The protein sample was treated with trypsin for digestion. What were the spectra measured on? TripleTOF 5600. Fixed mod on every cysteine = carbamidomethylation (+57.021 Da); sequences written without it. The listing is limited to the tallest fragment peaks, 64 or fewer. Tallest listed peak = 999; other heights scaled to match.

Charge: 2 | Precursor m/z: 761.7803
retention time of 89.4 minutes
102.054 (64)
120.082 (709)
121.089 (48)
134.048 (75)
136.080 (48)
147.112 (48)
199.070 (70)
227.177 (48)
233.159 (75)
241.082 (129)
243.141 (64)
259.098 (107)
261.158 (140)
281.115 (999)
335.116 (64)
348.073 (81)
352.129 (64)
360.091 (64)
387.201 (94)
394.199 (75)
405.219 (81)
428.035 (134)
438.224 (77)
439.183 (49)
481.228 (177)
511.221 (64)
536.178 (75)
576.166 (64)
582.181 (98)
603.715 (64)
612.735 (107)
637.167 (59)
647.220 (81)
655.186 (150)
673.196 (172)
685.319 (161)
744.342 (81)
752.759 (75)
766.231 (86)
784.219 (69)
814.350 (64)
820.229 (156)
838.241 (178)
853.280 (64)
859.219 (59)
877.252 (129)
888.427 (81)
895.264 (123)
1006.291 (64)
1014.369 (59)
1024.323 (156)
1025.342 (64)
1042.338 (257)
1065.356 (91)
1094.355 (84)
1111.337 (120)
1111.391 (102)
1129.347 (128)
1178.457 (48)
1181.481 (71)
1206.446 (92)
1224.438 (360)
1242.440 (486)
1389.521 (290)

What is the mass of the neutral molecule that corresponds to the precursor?
The neutral mass is 1521.546 Da, from (m/z − 1.00728) × 2.

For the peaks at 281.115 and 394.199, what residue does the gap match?
That is a gap of 113.084, so it matches leucine or isoleucine (L/I) (residue mass 113.084).

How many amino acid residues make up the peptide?
Residue count: 13.

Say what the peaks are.
281.115 [y2 +FD], 394.199 [y3 +L], 481.228 [y4 +S], 685.319 [y6 +GF], 838.241 [b7], 895.264 [b8 +G], 1042.338 [b9 +F], 1129.347 [b10 +S], 1242.440 [b11 +L], 1389.521 [b12 +F], 814.350 [y7-H2O], 241.082 [b2-H2O], 673.196 [b6-H2O], 820.229 [b7-H2O], 877.252 [b8-H2O], 1024.323 [b9-H2O], 1111.337 [b10-H2O], 1178.457 [b11-CH4SO], 1224.438 [b11-H2O], 102.054 [a1], 261.158 [LF internal], 120.082 [immonium F]

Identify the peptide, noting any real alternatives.
EESDDDM(ox)GFSLFD
Reliability: very high, 99%